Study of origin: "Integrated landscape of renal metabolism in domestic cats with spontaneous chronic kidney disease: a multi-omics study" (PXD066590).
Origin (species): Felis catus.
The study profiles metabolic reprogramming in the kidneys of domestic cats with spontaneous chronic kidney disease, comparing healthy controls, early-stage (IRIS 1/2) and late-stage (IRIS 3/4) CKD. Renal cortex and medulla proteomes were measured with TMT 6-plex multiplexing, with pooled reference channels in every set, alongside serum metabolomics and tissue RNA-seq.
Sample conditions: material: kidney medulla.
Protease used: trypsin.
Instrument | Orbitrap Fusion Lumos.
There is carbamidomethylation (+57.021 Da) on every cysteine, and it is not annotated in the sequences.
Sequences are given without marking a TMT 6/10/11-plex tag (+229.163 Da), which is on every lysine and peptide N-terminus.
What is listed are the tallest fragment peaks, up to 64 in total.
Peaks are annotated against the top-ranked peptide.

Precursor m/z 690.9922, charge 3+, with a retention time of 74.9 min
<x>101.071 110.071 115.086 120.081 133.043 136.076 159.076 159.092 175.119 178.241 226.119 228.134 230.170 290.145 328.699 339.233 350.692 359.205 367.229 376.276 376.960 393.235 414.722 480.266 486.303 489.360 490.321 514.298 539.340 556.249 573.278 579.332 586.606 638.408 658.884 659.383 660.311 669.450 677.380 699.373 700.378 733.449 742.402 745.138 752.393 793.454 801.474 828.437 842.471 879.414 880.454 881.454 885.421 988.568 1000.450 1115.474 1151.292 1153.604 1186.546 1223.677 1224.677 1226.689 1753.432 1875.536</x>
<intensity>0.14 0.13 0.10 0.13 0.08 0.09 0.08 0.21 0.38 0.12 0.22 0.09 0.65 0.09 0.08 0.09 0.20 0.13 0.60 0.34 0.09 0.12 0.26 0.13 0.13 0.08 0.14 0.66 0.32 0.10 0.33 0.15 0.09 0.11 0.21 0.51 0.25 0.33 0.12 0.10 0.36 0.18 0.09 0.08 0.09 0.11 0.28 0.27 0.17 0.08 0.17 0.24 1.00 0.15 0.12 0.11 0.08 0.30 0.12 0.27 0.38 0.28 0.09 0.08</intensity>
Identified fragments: 175.119 y1 +R, 290.145 y2 +D, 573.278 y4 +PW, 660.311 y5 +S, 885.421 y7 +PQ, 1000.450 y8 +D, 1115.474 y9 +D, 367.229 b1 +H, 514.298 b2 +F, 700.378 b3 +W, 350.692 b3^2, 828.437 b4 +Q, 414.722 b4^2, 1186.546 b7 +QDD, 556.249 y4-17, 339.233 a1, 486.303 a2, 226.119 PQ internal, 101.071 immonium Q, 110.071 immonium H, 120.081 immonium F, 159.092 immonium W, 230.170 whole tag
Shortlist: {"HFWQQDDPQSPWDR": "almost certain"}
Theoretical neutral mass: 2069.9547 Da
Error: +0.0 ppm
Share of listed intensity explained: 49%
Backbone bonds with an ion: 11 of 13
Protein's organism: Felis catus